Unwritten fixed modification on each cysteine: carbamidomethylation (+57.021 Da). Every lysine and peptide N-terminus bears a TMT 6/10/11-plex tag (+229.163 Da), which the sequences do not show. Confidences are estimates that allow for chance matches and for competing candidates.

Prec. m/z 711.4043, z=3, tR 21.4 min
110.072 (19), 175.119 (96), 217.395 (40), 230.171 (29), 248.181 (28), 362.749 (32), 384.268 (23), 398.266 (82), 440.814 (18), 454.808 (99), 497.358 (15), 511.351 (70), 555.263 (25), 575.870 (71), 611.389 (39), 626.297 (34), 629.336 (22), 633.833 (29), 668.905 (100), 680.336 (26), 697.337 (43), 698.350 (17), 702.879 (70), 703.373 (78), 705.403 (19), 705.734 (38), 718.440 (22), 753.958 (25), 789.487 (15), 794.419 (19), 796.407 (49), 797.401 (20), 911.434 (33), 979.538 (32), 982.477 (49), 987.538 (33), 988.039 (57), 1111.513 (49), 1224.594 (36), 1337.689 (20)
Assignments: 668.905 = b8++ | 454.808 = b4++ | 175.119 = y1 | 398.266 = b3++ | 575.870 = b6++ | 511.351 = b5++ | 796.407 = y7 | 1111.513 = y10 | 982.477 = y9 | 697.337 = y6 | 611.389 = b7++ | 705.734 = precursor-NH3+++ | 1224.594 = y11 | 626.297 = y5 | 911.434 = y8 | 979.538 = b14++ | 362.749 = b2++ | 230.171 = cleaved tag | 555.263 = y4 | 753.958 = b10++ | 718.440 = b9++ | 1337.689 = y12 | 110.072 = immonium H | 705.403 = precursor-H2O+++
Candidates:
1) KHALLEADVAAHQDR (99%)
Monoisotopic mass: 2131.1904 Da | Precursor mass error: +0.3 ppm | Matched intensity: 69% | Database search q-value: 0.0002 | Residues the ladder does not order: K1-H2, H12-D14

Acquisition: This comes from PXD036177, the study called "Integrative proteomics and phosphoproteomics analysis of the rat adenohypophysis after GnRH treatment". The biological material was derived from Rattus norvegicus. Experimental condition: material: adenohypophysis; multiplexed conditions: negative control and GnRH (gonadorelin) treated. The protein sample was treated with trypsin for digestion. Mass spectrometer Q Exactive HF, fragmentation HCD.